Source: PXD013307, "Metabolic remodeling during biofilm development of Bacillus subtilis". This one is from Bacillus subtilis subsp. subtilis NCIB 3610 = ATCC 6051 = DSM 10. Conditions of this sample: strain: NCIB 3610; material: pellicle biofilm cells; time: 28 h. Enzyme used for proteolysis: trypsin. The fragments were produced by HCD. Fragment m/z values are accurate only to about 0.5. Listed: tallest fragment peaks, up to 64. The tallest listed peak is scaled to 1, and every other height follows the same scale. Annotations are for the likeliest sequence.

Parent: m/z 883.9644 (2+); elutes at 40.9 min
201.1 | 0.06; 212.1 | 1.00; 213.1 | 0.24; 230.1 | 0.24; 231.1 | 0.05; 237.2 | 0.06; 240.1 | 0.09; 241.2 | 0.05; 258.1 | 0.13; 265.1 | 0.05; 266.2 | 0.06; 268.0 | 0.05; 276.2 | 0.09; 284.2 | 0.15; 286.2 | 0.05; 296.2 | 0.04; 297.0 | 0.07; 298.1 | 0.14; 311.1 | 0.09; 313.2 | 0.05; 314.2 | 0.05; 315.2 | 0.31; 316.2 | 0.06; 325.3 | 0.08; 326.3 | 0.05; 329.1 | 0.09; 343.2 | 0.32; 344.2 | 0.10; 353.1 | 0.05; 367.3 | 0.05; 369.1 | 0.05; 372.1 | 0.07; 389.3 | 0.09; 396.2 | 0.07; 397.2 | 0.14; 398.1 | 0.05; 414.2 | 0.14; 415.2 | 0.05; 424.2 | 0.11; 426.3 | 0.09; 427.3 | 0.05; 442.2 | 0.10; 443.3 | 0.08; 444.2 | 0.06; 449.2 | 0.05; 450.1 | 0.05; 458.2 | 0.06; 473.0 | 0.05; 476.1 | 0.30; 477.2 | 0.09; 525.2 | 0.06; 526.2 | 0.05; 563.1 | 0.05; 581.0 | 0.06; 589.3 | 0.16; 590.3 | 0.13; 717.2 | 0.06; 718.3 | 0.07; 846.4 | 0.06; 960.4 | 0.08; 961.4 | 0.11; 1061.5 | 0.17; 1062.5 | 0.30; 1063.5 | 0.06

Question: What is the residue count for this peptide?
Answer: 16 residues long.

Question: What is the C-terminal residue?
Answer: Lysine [K].

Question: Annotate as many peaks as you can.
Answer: {"276.2": "y2 +EK", "389.3": "y3 +L", "476.1": "y4 +S", "589.3": "y5 +L", "846.4": "y7 +EQ", "960.4": "y8 +N", "1061.5": "y9 +T", "230.1": "b3 +GTA", "343.2": "b4 +L", "442.2": "b5 +V", "258.1": "y2-H2O", "372.1": "y3-NH3", "458.2": "y4-H2O", "212.1": "b3-H2O", "325.3": "b4-H2O", "424.2": "b5-H2O", "525.2": "b6-H2O", "315.2": "a4", "414.2": "a5", "477.2": "y4 M+1"}

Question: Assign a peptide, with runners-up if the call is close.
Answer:
  GTALVTYTNEQLSLEK (0.99)

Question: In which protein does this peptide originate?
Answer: Putative efflux system component YknX (yknX, O31710), residues 88 to 103.

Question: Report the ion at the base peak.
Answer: m/z 212.1 is due to b3-H2O, that is, the first 3 residues (GTA), charge 1+ after loss of water.

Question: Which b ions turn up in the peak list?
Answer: b3, b4 and b5.

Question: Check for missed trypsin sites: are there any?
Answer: There are none.